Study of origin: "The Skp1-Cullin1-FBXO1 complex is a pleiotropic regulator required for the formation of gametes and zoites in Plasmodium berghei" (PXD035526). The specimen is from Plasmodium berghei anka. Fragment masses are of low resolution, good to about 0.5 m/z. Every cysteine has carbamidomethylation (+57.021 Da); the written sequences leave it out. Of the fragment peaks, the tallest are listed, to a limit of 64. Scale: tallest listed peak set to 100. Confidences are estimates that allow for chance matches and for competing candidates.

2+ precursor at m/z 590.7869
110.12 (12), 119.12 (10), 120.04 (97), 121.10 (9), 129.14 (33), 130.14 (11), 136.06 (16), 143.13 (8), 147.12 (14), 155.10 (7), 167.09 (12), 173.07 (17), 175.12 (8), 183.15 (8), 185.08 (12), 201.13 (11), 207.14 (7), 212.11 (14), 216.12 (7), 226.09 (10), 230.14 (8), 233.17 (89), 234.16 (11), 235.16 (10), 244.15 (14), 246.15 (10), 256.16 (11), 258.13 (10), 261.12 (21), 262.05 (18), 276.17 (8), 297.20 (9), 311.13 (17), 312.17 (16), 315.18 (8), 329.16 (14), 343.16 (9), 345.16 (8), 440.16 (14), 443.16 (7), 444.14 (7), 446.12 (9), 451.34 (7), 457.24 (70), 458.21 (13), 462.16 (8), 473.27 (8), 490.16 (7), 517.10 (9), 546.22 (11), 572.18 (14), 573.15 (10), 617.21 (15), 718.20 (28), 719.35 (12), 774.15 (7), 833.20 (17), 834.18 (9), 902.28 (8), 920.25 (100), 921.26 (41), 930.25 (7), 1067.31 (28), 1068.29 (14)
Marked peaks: 120.04 F immonium, 129.14 y1-H2O, 147.12 y1, 233.17 a2, 246.15 y2, 261.12 b2, 343.16 y3-NH3, 440.16 y4-NH3, 457.24 y4, 458.21 y4 isotope, 546.22 b5-H2O, 617.21 y5, 718.20 y6, 719.35 y6 isotope, 833.20 y7, 834.18 y7 isotope, 902.28 y8-H2O, 920.25 y8, 921.26 y8 isotope, 1067.31 y9, 1068.29 y9 isotope
Sequence: IFSDTCPNVK
ID confidence: confident, 99%
Modified residues: only the fixed ones
Share of listed intensity explained: 59%
Bonds covered: 8 of 9
Residues whose order the peaks leave open: P7-N8